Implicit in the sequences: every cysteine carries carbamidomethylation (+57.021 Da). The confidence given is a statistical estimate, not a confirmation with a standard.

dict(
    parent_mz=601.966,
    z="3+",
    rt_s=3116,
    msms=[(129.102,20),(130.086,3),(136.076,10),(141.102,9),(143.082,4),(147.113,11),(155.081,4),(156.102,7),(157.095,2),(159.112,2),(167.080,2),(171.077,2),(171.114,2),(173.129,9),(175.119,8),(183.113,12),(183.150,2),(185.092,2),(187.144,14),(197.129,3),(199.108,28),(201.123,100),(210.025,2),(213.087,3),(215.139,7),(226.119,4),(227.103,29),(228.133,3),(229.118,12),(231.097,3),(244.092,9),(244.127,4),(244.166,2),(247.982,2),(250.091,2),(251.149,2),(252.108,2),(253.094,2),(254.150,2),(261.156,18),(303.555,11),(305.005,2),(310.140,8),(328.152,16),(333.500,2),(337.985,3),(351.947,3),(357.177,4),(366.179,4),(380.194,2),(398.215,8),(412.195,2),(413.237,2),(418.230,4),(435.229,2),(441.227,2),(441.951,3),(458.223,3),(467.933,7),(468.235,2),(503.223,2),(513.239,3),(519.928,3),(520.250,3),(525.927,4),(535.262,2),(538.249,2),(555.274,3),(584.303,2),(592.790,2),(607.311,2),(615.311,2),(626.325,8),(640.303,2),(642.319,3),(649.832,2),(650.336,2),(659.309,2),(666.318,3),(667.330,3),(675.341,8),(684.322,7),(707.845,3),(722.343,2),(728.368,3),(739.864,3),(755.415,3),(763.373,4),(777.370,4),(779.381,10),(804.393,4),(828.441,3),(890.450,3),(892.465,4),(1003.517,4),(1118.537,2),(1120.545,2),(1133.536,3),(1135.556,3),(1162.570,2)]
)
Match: DLPETLNELH(+15.99)LDHNK
How sure: 75%
Precursor neutral mass: 1802.876 Da
Peak identities:
147.113: y1
261.156: y2
398.215: y3
513.239: y4
626.325: y5
779.381: y6
892.465: y7
1135.556: y9
675.341: y11^2
739.864: y12^2
525.927: y13^3
229.118: b2
129.102: y1-H2O
130.086: y1-NH3
244.127: y2-NH3
1118.537: y9-NH3
538.249: b5-H2O
763.373: b13-H2O^2
201.123: a2
310.140: internal-PET-H2O
328.152: internal-PET
357.177: internal-LNE
366.179: internal-LDH
458.223: internal-ETLN
555.274: internal-PETLN
684.322: internal-PETLNE

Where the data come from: Sample from Homo sapiens. Sample details: material: aortic valve leaflet; extract: 4 M guanidine hydrochloride extract (core matrisome), deglycosylated. Digestion of the proteins employed trypsin. The instrument in this experiment was Q Exactive HF; ions were fragmented by HCD.